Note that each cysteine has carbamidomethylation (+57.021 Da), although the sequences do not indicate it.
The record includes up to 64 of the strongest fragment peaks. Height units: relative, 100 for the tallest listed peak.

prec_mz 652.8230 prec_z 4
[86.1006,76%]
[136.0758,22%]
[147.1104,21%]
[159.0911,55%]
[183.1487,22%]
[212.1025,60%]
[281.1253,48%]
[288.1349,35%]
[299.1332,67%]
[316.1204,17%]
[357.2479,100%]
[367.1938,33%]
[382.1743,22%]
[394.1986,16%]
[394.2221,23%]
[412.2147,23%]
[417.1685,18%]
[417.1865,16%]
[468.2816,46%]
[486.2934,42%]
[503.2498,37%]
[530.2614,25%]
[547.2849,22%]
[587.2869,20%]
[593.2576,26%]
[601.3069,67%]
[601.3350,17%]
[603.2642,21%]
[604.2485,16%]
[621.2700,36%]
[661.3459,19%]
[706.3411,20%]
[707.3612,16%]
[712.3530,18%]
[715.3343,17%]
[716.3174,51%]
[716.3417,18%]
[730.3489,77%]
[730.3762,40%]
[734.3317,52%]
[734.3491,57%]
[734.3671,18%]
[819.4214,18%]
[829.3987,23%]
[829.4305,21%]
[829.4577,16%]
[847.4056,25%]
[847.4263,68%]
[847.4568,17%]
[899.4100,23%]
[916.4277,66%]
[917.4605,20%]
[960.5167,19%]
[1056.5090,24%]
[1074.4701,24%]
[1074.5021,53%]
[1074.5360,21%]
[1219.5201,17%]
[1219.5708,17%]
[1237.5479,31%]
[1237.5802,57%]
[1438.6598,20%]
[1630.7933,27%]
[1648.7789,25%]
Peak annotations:
147.1104	y1
357.2479	y3
486.2934	y4
730.3489	y6
916.4277	y7
1074.5021	y9
1237.5802	y10
1648.7789	y14
621.2700	b5
734.3491	b6
847.4263	b7
960.5167	b8
468.2816	y4-H2O
712.3530	y6-H2O
899.4100	y7-NH3
1056.5090	y9-H2O
1219.5708	y10-H2O
1630.7933	y14-H2O
288.1349	b3-H2O
603.2642	b5-H2O
716.3417	b6-H2O
829.4305	b7-H2O
212.1025	int. PN
281.1253	int. PNS-H2O
299.1332	int. PNS
412.2147	int. LPNS
530.2614	int. TEWI
136.0758	immonium Y
159.0911	immonium W
Suggested sequence: FGTEWIILPNSLYGTWEDEPIK
Conf.: tentative
Other contenders: FGTEWIILPNSLYGTWEDEPLK, tentative
The sequence fits with Ile and with Leu.
Neutral mass: 2607.263 Da

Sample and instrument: Experimental condition: organism: Helicobacter pylori. The proteins were cleaved with trypsin.